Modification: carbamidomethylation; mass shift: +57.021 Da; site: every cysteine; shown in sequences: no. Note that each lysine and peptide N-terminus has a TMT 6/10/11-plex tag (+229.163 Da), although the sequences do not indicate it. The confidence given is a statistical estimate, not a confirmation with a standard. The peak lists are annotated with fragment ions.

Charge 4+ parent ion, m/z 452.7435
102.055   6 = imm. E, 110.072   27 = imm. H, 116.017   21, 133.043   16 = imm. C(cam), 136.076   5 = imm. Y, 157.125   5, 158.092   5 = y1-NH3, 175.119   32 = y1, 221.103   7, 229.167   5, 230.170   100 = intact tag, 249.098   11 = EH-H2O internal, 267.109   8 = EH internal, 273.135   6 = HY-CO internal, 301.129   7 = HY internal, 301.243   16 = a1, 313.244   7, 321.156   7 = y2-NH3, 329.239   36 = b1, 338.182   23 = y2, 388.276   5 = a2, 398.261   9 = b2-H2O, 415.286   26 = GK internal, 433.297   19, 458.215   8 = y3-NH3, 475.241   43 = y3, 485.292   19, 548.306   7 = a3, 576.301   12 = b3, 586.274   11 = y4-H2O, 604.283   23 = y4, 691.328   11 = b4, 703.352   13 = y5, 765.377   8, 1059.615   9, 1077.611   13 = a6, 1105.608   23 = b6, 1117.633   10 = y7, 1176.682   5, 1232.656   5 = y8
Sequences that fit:
#1 VSCDGKVEHYR, 99%
Elemental formula: C72[13C]8H128N20[15N]2O23S; Calculated monoisotopic mass: 1806.9452 Da; Explained intensity: 83%; Backbone bonds with an ion: 8 of 10; Source protein: Tyrosine-protein kinase CSK (CSK, P41240); Position in protein: 120-130; Precursor neutral mass: 1806.945 Da; Cleavage: one end was not made by the enzyme; Stretches of unproven order: S2-C3, G5-K6

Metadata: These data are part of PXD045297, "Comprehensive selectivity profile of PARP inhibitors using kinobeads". Derived from Homo sapiens. Lysate mix (HEK293, K-562, placenta, HepG2) incubated with kinobeads and inhibitor dose series (30 uM start, 5-fold dilution); TMT labelled, no offline fractionation, Orbitrap LC-MS/MS. Recorded for this sample: material: lysate mix of HEK293, K-562, HepG2 cells and placenta; method: kinobeads pull-down, TMT labelled. The proteins underwent trypsin digestion.